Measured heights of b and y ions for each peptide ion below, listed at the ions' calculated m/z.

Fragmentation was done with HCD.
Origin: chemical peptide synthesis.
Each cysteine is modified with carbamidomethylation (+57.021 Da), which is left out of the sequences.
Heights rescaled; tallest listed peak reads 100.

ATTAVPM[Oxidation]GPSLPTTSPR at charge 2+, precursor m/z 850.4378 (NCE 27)
173.092 3 [b2]
175.119 1 [y1]
272.172 2 [y2]
274.140 3 [b3]
345.177 33 [b4]
359.204 2 [y3]
444.245 19 [b5]
460.251 1 [y4]
478.264 1 [y9(2+)]
506.775 1 [y10(2+)]
541.298 1 [b6]
561.299 1 [y5]
580.292 1 [y11(2+)]
628.819 100 [y12(2+)]
658.352 13 [y6]
678.353 7 [y13(2+)]
688.333 1 [b7]
713.872 1 [y14(2+)]
745.355 1 [b8]
764.395 1 [y15(2+)]
771.436 1 [y7]
858.468 1 [y8]
929.440 1 [b10]
955.521 5 [y9]
1012.542 9 [y10]
1042.524 1 [b11]
1159.578 2 [y11]
1240.624 1 [b13]
1256.630 85 [y12]
1341.672 1 [b14]
1355.699 2 [y13]
1426.736 1 [y14]
1428.704 1 [b15]
1527.784 1 [y15]

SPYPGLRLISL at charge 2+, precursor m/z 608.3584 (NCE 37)
132.102 4 [y1]
185.092 37 [b2]
219.134 7 [y2]
332.218 1 [y3]
348.155 8 [b3]
386.211 1 [b7(2+)]
434.784 13 [y8(2+)]
442.753 1 [b8(2+)]
445.208 1 [b4]
445.302 1 [y4]
499.295 1 [b9(2+)]
502.230 1 [b5]
516.316 1 [y9(2+)]
564.842 1 [y10(2+)]
601.403 2 [y5]
714.487 2 [y6]
771.509 15 [y7]
868.561 100 [y8]
884.499 1 [b8]
997.583 1 [b9]
1031.625 17 [y9]
1084.615 1 [b10]
1128.678 1 [y10]

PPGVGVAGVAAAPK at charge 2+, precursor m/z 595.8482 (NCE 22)
147.113 3 [y1]
195.113 3 [b2]
244.166 100 [y2]
315.203 9 [y3]
351.203 17 [b4]
408.224 5 [b5]
507.293 9 [b6]
547.322 81 [y13(2+)]
578.330 7 [b7]
684.404 9 [y8]
734.420 5 [b9]
805.457 4 [b10]
840.494 15 [y10]
876.494 12 [b11]
947.531 70 [b12]
996.584 7 [y12]
1093.636 6 [y13]

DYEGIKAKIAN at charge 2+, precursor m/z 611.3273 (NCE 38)
133.061 79 [y1]
204.098 55 [y2]
279.098 100 [b2]
317.182 6 [y3]
322.708 7 [y6(2+)]
379.250 2 [y7(2+)]
407.761 15 [y8(2+)]
408.140 25 [b3]
445.277 22 [y4]
465.162 55 [b4]
472.282 13 [y9(2+)]
509.782 7 [b9(2+)]
516.314 31 [y5]
545.301 7 [b10(2+)]
553.814 7 [y10(2+)]
578.246 11 [b5]
644.409 39 [y6]
706.341 2 [b6]
757.493 5 [y7]
777.378 18 [b7]
814.515 19 [y8]
905.473 14 [b8]
943.557 10 [y9]
1018.557 5 [b9]
1089.594 2 [b10]

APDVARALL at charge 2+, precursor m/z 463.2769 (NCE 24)
132.102 13 [y1]
169.097 12 [b2]
245.186 3 [y2]
284.124 9 [b3]
341.188 3 [b7(2+)]
383.193 7 [b4]
397.730 16 [b8(2+)]
427.758 100 [y8(2+)]
472.324 3 [y4]
543.361 21 [y5]
610.331 2 [b6]
642.430 10 [y6]
681.368 4 [b7]
757.457 41 [y7]
794.452 7 [b8]
854.509 5 [y8]

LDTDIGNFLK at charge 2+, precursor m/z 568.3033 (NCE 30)
147.113 18 [y1]
229.118 74 [b2]
260.197 9 [y2]
330.166 12 [b3]
346.211 2 [y6(2+)]
407.265 9 [y3]
445.193 18 [b4]
454.248 4 [y8(2+)]
521.308 7 [y4]
558.277 2 [b5]
578.330 86 [y5]
691.414 61 [y6]
806.441 44 [y7]
876.410 2 [b8]
907.488 100 [y8]
1022.515 59 [y9]

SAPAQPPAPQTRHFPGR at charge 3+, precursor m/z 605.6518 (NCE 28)
159.076 1 [b2]
175.119 1 [y1]
256.129 1 [b3]
327.166 1 [b4]
329.193 1 [y3]
455.225 2 [b5]
476.262 2 [y4]
548.294 2 [y9(2+)]
583.812 1 [y10(2+)]
613.320 1 [y5]
632.339 11 [y11(2+)]
670.347 1 [b13(2+)]
680.865 100 [y12(2+)]
744.895 7 [y13(2+)]
780.413 8 [y14(2+)]
828.940 8 [y15(2+)]
1488.782 1 [y13]

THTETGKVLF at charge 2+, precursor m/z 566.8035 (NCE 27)
166.086 63 [y1]
239.114 100 [b2]
279.170 31 [y2]
340.162 10 [b3]
378.188 8 [b7(2+)]
427.722 34 [b8(2+)]
469.204 8 [b4]
484.264 67 [b9(2+)]
516.280 18 [y9(2+)]
664.403 6 [y6]
755.368 17 [b7]
793.445 12 [y7]
854.437 24 [b8]
894.493 57 [y8]

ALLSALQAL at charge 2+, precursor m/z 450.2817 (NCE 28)
132.102 100 [y1]
185.128 59 [b2]
203.139 67 [y2]
298.213 9 [b3]
331.198 12 [y3]
385.245 26 [b4]
456.282 43 [b5]
569.366 30 [b6]
697.424 16 [b7]

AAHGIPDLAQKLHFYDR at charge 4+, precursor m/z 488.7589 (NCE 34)
143.081 4 [b2]
175.119 42 [y1]
274.153 5 [b6(2+)]
280.140 19 [b3]
290.146 11 [y2]
300.642 6 [y4(2+)]
331.666 7 [b7(2+)]
337.162 65 [b4]
369.172 22 [y5(2+)]
388.208 2 [b8(2+)]
393.209 10 [y9(3+)]
425.714 9 [y6(2+)]
430.903 13 [y10(3+)]
450.246 100 [b5]
453.209 38 [y3]
489.761 36 [y7(2+)]
501.597 24 [y12(3+)]
547.299 2 [b6]
553.791 19 [y8(2+)]
589.309 88 [y9(2+)]
600.278 68 [y4]
603.985 4 [y15(3+)]
645.851 27 [y10(2+)]
662.326 59 [b7]
676.875 4 [b13(2+)]
703.365 22 [y11(2+)]
737.337 80 [y5]
750.410 2 [b14(2+)]
751.891 15 [y12(2+)]
775.410 14 [b8]
846.447 3 [b9]
850.421 55 [y6]
974.505 2 [b10]
978.516 24 [y7]
1106.574 5 [y8]